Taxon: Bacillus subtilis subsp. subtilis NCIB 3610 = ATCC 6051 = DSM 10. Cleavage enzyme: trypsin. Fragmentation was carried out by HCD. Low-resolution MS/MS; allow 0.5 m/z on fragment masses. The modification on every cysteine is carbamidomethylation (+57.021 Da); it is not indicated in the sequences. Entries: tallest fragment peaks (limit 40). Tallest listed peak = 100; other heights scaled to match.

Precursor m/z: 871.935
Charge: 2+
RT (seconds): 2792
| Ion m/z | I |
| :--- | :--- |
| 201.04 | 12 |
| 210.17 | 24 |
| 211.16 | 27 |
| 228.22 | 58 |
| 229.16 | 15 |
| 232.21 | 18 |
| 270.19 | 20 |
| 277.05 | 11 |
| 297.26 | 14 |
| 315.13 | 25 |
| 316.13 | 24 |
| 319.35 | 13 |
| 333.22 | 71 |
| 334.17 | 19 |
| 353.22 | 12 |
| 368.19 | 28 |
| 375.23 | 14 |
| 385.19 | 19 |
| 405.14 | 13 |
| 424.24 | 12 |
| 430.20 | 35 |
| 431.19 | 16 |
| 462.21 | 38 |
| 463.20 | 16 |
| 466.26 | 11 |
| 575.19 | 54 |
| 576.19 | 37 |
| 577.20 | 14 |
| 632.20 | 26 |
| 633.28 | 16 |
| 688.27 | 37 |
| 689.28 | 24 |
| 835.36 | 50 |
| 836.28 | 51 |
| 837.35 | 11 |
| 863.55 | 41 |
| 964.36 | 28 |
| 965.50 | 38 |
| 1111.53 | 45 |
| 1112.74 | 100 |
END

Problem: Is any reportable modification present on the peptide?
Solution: Modifications to report: none.

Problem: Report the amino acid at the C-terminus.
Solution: The residue is arginine (R).

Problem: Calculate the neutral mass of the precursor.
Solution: That works out to 1741.855 Da: (m/z − 1.00728) × 2.

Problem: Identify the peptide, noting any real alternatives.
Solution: KVSDSDFEFILETGR (near certain, 99%)

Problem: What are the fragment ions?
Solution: y3 = 333.22, b2 = 228.22, y5 = 575.19, y7 = 835.36, y9 = 1111.53, y4 = 462.21, y6 = 688.27, b4 = 430.20, y8 = 964.36, b2-NH3 = 211.16, b6 = 632.20, b3 = 315.13, b2-H2O = 210.17, y2 = 232.21, b3-H2O = 297.26

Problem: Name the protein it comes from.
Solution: Putative NAD(P)H nitroreductase YfkO (yfkO, O34475), residues 26 to 40.

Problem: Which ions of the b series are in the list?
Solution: b2, b3, b4 and b6.

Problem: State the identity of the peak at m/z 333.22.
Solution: For m/z 333.22, the assignment is y3: the last 3 residues (TGR), charge 1+.